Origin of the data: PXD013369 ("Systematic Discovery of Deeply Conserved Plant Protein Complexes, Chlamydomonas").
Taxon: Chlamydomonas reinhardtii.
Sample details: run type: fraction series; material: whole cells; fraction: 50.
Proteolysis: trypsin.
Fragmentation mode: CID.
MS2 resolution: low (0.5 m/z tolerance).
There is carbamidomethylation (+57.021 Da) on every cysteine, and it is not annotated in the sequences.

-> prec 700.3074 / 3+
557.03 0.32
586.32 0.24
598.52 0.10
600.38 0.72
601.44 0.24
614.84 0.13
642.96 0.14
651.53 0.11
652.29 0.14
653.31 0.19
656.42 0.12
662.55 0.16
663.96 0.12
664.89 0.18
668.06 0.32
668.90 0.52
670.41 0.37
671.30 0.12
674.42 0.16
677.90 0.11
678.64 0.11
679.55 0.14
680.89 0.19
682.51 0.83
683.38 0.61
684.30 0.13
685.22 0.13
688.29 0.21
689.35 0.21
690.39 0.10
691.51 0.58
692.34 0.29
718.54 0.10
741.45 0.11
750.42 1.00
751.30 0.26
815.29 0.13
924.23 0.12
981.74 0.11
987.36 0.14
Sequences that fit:
  HDCTADDGDSRGPDPGLVSK 0.90
Modifications: only the fixed ones | Calculated monoisotopic mass: 2097.9022 Da | Precursor error: -0.9 ppm | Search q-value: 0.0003 | Measured neutral mass: 2097.900 Da | Residues whose order the peaks leave open: D2-D7, G8-D9, S10-D14, P15-K20
Fragment annotation:
- y11²⁺, 557.03
- y6, 600.38
- y6+i, 601.44
- y13²⁺, 642.96
- b14²⁺, 750.42
- b7, 815.29
- y19²⁺, 981.74
- b9, 987.36